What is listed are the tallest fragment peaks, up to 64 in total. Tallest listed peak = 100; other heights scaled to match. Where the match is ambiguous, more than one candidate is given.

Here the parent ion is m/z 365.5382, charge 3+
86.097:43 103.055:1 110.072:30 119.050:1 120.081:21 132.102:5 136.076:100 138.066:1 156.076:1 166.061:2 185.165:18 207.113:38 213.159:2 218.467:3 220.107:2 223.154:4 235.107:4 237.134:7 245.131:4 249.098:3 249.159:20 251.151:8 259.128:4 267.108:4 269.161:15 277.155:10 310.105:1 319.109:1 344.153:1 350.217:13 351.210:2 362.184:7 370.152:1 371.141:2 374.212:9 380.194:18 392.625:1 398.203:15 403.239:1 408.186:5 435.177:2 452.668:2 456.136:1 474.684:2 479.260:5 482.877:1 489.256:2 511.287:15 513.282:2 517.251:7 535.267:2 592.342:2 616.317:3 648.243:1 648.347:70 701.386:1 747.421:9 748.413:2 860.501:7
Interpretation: AYLVHIEHL (0.99)
Modified residues: none
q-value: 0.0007
Protein match: Colorectal mutant cancer protein (MCC, P23508)
Location: 659-667
Taxon: Homo sapiens
Matched peaks: imm(Y) = 136.076, y5 = 648.347, imm(L/I) = 86.097, a2 = 207.113, imm(H) = 110.072, int YL-CO = 249.159, y3-H2O = 380.194, int LV-CO = 185.165, y2 = 269.161, y3 = 398.203, y4 = 511.287, int LVH = 350.217, int YL = 277.155, y6 = 747.421, y6++ = 374.212, y2-H2O = 251.151, y7 = 860.501, int HIEH = 517.251, int VH = 237.134, int VHIE = 479.260, y1 = 132.102, int EH = 267.108, b2 = 235.107, int EH-H2O = 249.098, int LV = 213.159, int YLVH = 513.282

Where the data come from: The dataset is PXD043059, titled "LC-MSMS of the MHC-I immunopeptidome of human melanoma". Species sampled: Homo sapiens. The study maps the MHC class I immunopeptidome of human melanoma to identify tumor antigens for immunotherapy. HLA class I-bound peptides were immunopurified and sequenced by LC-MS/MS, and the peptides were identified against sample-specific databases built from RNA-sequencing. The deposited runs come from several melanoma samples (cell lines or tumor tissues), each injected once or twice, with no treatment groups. Recorded for this sample: extract: MHC class I immunoprecipitated peptides. The peptides were measured without protease digestion. Spectra were acquired on orbitrap.